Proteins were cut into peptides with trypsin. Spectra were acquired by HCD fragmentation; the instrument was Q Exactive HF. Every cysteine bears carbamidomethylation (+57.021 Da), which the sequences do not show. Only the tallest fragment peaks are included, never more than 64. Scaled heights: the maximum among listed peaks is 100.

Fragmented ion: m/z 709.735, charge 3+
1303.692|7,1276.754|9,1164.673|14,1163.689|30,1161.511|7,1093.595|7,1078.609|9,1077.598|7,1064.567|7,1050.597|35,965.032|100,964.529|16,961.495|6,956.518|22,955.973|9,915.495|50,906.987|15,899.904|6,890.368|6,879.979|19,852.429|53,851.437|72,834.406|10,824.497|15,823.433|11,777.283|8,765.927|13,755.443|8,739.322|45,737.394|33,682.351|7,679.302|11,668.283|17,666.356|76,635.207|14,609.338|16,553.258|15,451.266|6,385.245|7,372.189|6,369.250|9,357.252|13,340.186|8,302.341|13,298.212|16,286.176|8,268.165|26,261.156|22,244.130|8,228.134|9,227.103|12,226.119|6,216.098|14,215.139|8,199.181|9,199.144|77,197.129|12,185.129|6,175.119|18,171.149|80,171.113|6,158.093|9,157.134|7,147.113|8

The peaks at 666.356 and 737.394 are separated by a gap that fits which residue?
The residue matching the gap of 71.038 is alanine (A), residue mass 71.037.

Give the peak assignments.
965.032 = y18++, 171.149 = a2, 199.144 = b2, 666.356 = y6, 851.437 = y8, 915.495 = y17++, 1050.597 = b10, 737.394 = y7, 1163.689 = b11, 956.518 = y18-NH3++, 879.979 = y16++, 175.119 = y1, 298.212 = b3, 609.338 = y5, 964.529 = y9, 906.987 = y17-NH3++, 824.497 = b8, 216.098 = internal-GGT, 765.927 = y14++, 227.103 = internal-PE, 197.129 = internal-TL-H2O, 823.433 = y15++, 834.406 = y8-NH3, 369.250 = b4, 158.093 = y1-NH3, 228.134 = internal-LN, 1276.754 = b12, 215.139 = internal-TL, 340.186 = internal-PEL, 157.134 = internal-AL-CO, 1303.692 = y12, 1077.598 = y10, 185.129 = internal-AL, 451.266 = y3, 171.113 = internal-VA

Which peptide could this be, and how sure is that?
VVVALDRAPELLNAGGTLYR
Certainty: 99%

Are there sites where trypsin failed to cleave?
The chain stayed uncut after R7, which makes 1.

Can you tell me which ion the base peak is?
Ion: y18++. m/z: 965.032. Corresponds to the last 18 residues (VALDRAPELLNAGGTLYR), charge 2+.

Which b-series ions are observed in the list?
b2, b3, b4, b8, b10, b11 and b12.